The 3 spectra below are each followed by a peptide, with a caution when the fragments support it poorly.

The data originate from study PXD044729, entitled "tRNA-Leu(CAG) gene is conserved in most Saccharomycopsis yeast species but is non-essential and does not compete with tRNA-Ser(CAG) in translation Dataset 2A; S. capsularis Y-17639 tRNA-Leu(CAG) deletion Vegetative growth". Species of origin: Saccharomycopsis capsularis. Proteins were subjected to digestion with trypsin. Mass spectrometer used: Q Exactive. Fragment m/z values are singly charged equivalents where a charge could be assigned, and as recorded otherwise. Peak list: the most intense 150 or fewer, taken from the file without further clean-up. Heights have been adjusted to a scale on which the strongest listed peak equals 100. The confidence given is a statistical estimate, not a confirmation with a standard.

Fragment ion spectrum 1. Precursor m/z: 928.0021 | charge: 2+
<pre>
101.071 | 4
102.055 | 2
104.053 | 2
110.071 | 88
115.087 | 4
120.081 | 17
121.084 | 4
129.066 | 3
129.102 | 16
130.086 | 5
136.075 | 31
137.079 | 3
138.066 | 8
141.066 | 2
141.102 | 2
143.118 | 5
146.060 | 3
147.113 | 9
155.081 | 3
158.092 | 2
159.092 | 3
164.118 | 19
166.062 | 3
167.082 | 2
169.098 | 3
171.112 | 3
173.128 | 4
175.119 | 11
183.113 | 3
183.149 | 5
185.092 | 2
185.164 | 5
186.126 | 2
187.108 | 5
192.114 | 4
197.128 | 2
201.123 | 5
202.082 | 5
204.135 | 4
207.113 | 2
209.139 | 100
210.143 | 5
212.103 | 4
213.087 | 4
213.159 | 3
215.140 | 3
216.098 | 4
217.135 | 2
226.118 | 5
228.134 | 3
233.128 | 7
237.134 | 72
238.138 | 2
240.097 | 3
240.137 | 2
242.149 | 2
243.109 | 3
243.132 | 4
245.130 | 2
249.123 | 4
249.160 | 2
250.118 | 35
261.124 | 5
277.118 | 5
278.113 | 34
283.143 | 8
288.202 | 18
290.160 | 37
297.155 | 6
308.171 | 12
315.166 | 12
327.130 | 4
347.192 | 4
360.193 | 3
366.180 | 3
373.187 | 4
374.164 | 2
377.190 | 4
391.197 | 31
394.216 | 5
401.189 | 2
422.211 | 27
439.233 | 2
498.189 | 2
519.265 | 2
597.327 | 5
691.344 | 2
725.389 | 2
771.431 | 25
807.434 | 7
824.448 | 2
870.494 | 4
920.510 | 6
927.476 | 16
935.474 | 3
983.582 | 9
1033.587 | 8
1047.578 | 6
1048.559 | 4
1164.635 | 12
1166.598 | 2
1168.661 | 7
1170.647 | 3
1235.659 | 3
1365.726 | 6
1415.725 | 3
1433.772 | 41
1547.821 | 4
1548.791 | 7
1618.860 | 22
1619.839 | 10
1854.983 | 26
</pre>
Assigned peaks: nothing assigned
Candidates, best first: unknown

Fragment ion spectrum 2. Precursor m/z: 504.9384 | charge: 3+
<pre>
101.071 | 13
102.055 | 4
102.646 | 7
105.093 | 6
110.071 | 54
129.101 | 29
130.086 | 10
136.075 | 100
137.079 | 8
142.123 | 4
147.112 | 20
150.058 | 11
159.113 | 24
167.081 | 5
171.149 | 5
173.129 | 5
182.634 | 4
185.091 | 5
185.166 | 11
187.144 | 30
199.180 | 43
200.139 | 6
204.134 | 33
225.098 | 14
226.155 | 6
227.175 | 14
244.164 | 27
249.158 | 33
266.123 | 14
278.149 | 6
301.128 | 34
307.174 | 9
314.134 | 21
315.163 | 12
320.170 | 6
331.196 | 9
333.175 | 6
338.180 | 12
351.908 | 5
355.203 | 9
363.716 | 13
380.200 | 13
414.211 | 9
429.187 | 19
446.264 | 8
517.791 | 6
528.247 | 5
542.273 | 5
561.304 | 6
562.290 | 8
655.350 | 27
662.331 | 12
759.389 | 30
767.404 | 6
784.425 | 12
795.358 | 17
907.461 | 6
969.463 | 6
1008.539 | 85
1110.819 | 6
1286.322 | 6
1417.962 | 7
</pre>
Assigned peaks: 147.112: y1 +K; 204.134: y2 +G; 333.175: y3 +E; 662.331: y6 +SE(me)V; 759.389: y7 +P; 380.200: y7^2; 562.290: y10^2 +HQV; 227.175: b2 +LL; 655.350: b5 +YHQ; 129.101: y1-18; 130.086: y1-17; 315.163: y3-18; 199.180: a2; 414.211: int LYH; 429.187: int YHQ; 542.273: int LYHQ; 101.071: imm. Q; 102.055: imm. E; 110.071: imm. H; 136.075: imm. Y; 137.079: imm. Y+i
Candidates, best first: {"LLYHQVPSE(me)VEGK": "favoured, 70%", "LLYHQVPSEVE(me)GK": "outside chance, 5%", "anything else": "outside chance, 25%"}

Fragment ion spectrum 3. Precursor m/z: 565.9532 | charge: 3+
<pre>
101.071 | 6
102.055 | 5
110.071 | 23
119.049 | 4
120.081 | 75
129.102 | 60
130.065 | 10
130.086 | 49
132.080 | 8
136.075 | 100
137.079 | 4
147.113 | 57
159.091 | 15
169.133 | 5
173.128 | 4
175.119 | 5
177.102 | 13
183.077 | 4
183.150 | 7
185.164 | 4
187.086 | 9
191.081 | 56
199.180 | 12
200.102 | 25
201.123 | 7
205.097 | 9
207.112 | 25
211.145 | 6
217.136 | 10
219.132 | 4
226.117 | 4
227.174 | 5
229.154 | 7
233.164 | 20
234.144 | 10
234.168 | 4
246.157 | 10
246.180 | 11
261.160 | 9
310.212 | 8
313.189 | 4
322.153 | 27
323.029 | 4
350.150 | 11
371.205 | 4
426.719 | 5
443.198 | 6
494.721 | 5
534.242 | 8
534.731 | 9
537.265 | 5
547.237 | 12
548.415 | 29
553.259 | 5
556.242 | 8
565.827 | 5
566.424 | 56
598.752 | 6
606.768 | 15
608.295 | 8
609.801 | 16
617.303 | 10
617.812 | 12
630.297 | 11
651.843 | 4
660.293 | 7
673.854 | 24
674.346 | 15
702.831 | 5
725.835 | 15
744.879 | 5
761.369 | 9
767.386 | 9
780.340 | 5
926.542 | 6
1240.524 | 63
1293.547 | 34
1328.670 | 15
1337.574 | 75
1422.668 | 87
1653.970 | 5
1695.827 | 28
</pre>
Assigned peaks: nothing assigned
Candidates, best first: none found